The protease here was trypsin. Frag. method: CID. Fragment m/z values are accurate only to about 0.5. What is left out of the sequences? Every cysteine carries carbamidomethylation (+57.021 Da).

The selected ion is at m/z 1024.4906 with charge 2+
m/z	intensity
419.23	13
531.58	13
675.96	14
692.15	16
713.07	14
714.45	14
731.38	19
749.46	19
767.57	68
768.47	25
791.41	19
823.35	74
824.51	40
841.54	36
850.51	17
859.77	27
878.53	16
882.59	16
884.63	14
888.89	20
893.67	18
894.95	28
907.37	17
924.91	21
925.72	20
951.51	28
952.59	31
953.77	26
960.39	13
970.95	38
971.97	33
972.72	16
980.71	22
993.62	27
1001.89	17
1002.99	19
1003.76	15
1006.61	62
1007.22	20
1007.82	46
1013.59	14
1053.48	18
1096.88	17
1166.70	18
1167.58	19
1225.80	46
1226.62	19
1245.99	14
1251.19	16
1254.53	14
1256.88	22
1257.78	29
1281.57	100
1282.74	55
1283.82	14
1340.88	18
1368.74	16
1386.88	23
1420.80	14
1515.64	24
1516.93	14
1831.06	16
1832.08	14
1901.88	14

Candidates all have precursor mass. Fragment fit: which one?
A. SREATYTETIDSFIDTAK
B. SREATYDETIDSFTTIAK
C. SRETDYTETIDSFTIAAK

It's B: SREATYDETIDSFTTIAK. Match counts for b and y ions: 5 for A, 17 for B and 4 for C.

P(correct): 0.99
Fragment assignments:
767.57  y7
768.47  y7 13C
823.35  b7
824.51  b7 13C
882.59  y8
951.51  b17++
952.59  b8
1053.48  b9
1096.88  y10
1166.70  b10
1225.80  y11
1226.62  y11 13C
1281.57  b11
1282.74  b11 13C
1340.88  y12
1368.74  b12
1515.64  b13
1831.06  b16
1832.08  b16 13C
1901.88  b17